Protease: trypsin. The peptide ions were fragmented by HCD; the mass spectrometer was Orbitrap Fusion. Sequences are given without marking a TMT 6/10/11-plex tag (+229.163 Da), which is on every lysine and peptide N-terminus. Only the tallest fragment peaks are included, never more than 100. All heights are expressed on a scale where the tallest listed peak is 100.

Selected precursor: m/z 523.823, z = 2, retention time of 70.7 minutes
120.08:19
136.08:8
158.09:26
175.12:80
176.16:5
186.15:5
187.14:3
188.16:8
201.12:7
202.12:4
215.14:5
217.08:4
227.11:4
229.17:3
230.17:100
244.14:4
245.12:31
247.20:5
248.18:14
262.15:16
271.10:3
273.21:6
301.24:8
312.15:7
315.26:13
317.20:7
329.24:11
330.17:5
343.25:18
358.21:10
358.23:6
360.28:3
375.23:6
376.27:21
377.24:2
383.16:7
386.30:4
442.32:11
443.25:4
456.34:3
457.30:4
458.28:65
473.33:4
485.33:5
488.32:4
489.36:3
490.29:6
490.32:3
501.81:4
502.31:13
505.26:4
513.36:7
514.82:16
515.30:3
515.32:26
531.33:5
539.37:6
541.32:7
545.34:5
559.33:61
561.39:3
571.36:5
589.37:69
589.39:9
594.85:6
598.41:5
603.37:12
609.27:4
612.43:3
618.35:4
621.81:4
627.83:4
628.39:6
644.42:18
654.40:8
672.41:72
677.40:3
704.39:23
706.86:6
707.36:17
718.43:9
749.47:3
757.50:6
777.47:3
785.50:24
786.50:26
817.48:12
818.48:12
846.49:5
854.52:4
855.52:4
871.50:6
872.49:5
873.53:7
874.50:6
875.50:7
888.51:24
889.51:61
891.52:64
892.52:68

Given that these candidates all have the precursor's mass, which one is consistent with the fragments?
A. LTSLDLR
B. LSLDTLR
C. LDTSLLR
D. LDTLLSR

Answer: D (LDTLLSR).

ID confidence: very high
Ions assigned: {"175.12": "y1", "262.15": "y2", "375.23": "y3", "488.32": "y4", "589.37": "y5", "704.39": "y6", "343.25": "b1", "458.28": "b2", "559.33": "b3", "672.41": "b4", "785.50": "b5", "158.09": "y1-NH3", "244.14": "y2-H2O", "245.12": "y2-NH3", "358.21": "y3-NH3", "571.36": "y5-H2O", "541.32": "b3-H2O", "654.40": "b4-H2O", "854.52": "b6-H2O", "315.26": "a1", "531.33": "a3", "644.42": "a4", "757.50": "a5", "514.82": "precursor-H2O++", "187.14": "TL-CO internal", "201.12": "LS internal", "215.14": "TL internal", "217.08": "DT internal", "312.15": "DTL-H2O internal", "330.17": "DTL internal", "443.25": "DTLL internal", "230.17": "intact tag", "855.52": "b6-H2O isotope"}